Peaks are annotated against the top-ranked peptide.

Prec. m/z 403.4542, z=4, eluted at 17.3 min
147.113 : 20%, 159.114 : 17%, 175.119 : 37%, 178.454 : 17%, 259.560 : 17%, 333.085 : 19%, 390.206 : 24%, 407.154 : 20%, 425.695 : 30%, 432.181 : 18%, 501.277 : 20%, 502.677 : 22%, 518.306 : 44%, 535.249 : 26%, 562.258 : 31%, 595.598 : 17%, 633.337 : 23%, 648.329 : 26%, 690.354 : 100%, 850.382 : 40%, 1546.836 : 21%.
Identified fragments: 147.113 = y1 +K, 518.306 = y4 +NTR, 633.337 = y5 +D, 690.354 = y6 +G, 850.382 = y7 +C(+57.02), 425.695 = y7 2+, 535.249 = b4, 648.329 = b5 +L, 501.277 = y4-NH3, 333.085 = internal-C(+57.02)GD, 407.154 = internal-NYE
Interpretation: KNYELLC(+57.02)GDNTRK - confident
PTMs: carbamidomethylation on C7; Monoisotopic mass: 1609.7882 Da; Mass error: -0.3 ppm; Bonds covered: 7 of 12; Species: Bos taurus; Measured neutral mass: 1609.788 Da

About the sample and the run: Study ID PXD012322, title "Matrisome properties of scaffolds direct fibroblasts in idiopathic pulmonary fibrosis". organism=Homo sapiens. Recorded for this sample: clinical group: healthy. The digestion used trypsin. Spectra were acquired by HCD fragmentation; the instrument was Q Exactive.